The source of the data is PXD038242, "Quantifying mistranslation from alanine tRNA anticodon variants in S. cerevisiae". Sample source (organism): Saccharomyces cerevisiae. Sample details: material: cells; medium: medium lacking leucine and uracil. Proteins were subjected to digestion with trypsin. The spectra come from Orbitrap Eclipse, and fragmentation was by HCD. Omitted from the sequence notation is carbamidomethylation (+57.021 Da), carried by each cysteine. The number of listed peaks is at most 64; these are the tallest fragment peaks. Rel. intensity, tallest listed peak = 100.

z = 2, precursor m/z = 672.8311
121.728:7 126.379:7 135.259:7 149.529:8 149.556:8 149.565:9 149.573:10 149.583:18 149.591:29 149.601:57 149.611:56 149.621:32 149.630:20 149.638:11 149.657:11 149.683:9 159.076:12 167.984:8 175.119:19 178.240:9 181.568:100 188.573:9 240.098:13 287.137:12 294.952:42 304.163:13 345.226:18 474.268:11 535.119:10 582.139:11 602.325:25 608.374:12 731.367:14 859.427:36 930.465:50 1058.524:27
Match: SAQQAQEQEK[+42.0106]R
P(correct): 99%
Modified residues: acetylation on K10
Monoisotopic mass: 1343.6430 Da
Explained intensity: 30%
Cleavages seen: 9 of 10
From protein: AP-2 complex subunit alpha (APL3, P38065)
Location: 31-41
Taxon: Saccharomyces cerevisiae
Measured neutral mass: 1343.648 Da
Residues the ladder does not order: S1-A2
Annotation:
121.728 7 unknown
126.379 7 unknown
135.259 7 unknown
149.529 8 unknown
149.556 8 unknown
149.565 9 unknown
149.573 10 unknown
149.583 18 unknown
149.591 29 unknown
149.601 57 unknown
149.611 56 unknown
149.621 32 unknown
149.630 20 unknown
149.638 11 unknown
149.657 11 unknown
149.683 9 unknown
159.076 12 b2
167.984 8 unknown
175.119 19 y1
178.240 9 unknown
181.568 100 unknown
188.573 9 unknown
240.098 13 unknown
287.137 12 b3
294.952 42 unknown
304.163 13 unknown
345.226 18 y2
474.268 11 y3
535.119 10 unknown
582.139 11 unknown
602.325 25 y4
608.374 12 unknown
731.367 14 y5
859.427 36 y6
930.465 50 y7
1058.524 27 y8